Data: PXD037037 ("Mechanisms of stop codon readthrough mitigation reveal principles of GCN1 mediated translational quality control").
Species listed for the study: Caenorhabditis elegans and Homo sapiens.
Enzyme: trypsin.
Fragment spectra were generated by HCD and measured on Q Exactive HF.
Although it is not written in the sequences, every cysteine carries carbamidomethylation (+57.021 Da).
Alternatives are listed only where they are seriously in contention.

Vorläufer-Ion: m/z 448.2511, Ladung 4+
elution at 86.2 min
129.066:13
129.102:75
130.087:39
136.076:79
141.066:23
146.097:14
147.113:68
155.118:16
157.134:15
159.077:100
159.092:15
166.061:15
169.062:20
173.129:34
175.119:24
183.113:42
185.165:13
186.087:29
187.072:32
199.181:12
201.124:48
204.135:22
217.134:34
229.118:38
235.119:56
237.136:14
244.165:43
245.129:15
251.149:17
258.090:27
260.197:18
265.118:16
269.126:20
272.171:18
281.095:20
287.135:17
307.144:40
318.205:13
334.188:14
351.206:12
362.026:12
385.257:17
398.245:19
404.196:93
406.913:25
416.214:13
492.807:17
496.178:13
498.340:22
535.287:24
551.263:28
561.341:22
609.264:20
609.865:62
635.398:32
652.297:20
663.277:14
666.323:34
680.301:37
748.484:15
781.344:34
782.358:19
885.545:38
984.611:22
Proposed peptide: DAGQTVPHVHIHILPR (confidence 99%)
PTMs: none
Chemical formula: C80H128N26O21
Precursor error: +0.3 ppm
Source protein: Nitrilase and fragile histidine triad fusion protein NitFhit (nft-1, O76463)
Location: 383-398
Species: Caenorhabditis elegans
Measured neutral mass: 1788.975 Da
Peaks accounted for: a2 (159.077); b2-H2O (169.062); y1 (175.119); b2 (187.072); int. GQT-H2O (269.126); y2 (272.171); int. GQT (287.135); y5^2+ (318.205); int. VPH (334.188); y3 (385.257); y10^3+ (406.913); y8^2+ (492.807); y4 (498.340); y9^2+ (561.341); y10^2+ (609.865); y5 (635.398); b7-NH3 (652.297); y6 (748.484); y7 (885.545); y8 (984.611)